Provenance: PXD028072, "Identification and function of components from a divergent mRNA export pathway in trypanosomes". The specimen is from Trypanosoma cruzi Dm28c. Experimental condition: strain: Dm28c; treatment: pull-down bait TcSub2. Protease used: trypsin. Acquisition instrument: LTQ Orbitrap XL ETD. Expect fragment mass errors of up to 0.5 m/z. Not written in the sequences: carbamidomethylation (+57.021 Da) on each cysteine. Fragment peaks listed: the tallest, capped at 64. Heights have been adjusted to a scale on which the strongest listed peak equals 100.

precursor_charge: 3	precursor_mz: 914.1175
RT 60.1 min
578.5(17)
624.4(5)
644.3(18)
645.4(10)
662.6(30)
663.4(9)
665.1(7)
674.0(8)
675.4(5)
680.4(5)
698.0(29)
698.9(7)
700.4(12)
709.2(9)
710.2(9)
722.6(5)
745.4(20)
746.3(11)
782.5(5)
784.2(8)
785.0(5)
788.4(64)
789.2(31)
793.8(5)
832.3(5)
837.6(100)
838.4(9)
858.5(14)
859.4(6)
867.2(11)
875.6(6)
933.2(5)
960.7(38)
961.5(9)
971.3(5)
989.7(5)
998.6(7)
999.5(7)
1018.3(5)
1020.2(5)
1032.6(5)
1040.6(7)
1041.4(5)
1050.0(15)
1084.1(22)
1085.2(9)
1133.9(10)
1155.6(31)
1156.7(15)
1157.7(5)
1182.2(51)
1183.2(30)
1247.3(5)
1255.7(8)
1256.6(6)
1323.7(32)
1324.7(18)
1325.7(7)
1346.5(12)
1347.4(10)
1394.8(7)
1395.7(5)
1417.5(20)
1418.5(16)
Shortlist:
- SGHGSGFMADAGDGVAPAPSLLTPLTTGR (prob. 0.90)
Formula: C117H186N34O40S
Mass error: +0.7 ppm
Protein: Chorein N-terminal domain-containing protein (TCDM_08064, V5BHK6)
Labelled peaks: y13 at 1323.7; y11 at 1155.6; y13++ at 662.6; y14++ at 698.0; b16 at 1417.5; y7 at 745.4; y13 isotope at 1324.7; y6 at 644.3; y11++ at 578.5; b16 isotope at 1418.5; y11 isotope at 1156.7; y8 at 858.5; b16-H2O++ at 700.4; b15 at 1346.5; y7 isotope at 746.3; b15 isotope at 1347.4; y6 isotope at 645.4; b16++ at 709.2; y14 at 1394.8; b22++ at 998.6; y8 isotope at 859.4; b9 at 832.3; y14 isotope at 1395.7; b11 at 1018.3; b14++ at 624.4; b14 at 1247.3